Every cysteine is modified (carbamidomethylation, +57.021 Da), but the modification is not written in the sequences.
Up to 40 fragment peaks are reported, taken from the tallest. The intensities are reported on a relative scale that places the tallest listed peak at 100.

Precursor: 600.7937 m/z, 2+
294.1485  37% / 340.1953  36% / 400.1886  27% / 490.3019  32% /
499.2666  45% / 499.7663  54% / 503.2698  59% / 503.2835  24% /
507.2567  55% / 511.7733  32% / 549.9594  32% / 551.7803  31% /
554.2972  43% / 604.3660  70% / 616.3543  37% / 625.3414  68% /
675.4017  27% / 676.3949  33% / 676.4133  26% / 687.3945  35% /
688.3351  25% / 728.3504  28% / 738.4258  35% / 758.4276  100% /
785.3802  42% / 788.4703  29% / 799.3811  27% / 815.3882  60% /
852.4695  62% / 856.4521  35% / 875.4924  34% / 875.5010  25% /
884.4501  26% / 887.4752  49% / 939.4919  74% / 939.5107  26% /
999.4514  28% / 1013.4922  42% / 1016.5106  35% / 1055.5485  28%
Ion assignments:
294.1485: y(2)+ +M[+15.9949]K
554.2972: y(4)+ +FL
625.3414: y(5)+ +A
738.4258: y(6)+ +I
852.4695: y(8)+ +GG
939.4919: y(9)+ +S
490.3019: y(4)-CH4SO+
788.4703: y(8)-CH4SO+
875.5010: y(9)-CH4SO+
Proposed sequence: NM[+15.9949]SGGIAFLM[+15.9949]K
Assignment confidence: 99%
Lower-ranked matches: none
Theoretical neutral mass: 1199.5679 Da
Protein match: Dihydrolipoyl dehydrogenase (CCNA_01805, A0A0H3C955)
Position in protein: 93-103
Taxon: Caulobacter vibrioides
Further peaks fit a co-eluting peptide: VEDREVGVEIATGVTVK/3 at m/z 600.99, with y(6)+ 604.3660, y(7)+ 675.4017, b(7)+ 785.3802, b(8)+ 884.4501, b(9)+ 1013.4922

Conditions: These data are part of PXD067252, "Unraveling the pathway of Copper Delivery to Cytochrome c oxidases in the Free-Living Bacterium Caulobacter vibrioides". The analysed material came from Caulobacter vibrioides NA1000. Recorded for this sample: strain: NA1000; material: whole cells. The proteins were cleaved with trypsin. MS/MS acquired on timsTOF Pro.